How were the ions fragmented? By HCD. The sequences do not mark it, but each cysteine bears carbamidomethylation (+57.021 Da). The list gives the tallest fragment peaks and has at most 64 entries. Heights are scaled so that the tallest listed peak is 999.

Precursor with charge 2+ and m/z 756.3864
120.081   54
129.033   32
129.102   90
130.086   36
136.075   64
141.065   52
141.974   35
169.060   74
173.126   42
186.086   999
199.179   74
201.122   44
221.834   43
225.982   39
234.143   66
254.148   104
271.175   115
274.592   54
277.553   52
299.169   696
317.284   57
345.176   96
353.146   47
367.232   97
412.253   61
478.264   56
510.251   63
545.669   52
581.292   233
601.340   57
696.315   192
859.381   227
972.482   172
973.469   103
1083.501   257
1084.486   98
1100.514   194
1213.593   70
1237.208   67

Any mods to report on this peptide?
Modifications to report: none.

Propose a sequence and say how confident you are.
ANLIQLYDAFESK
Match confidence: 0.99

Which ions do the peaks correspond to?
imm. F = 120.08 | y1-H2O = 129.10 | y1-NH3 = 130.09 | imm. Y = 136.08 | b2-NH3 = 169.06 | b2 = 186.09 | y2 = 234.14 | a3 = 271.18 | b3 = 299.17 | y3-H2O = 345.18 | b4 = 412.25 | y4 = 510.25 | y5 = 581.29 | y6 = 696.32 | y7 = 859.38 | y8 = 972.48 | y9-NH3 = 1083.50 | y9 = 1100.51 | y10 = 1213.59

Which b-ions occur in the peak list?
b2, b3 and b4.

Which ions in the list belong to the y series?
y2, y4, y5, y6, y7, y8, y9 and y10.

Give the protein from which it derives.
Myosin light chain kinase family member 4 (MYLK4, Q86YV6), residues 161 to 173.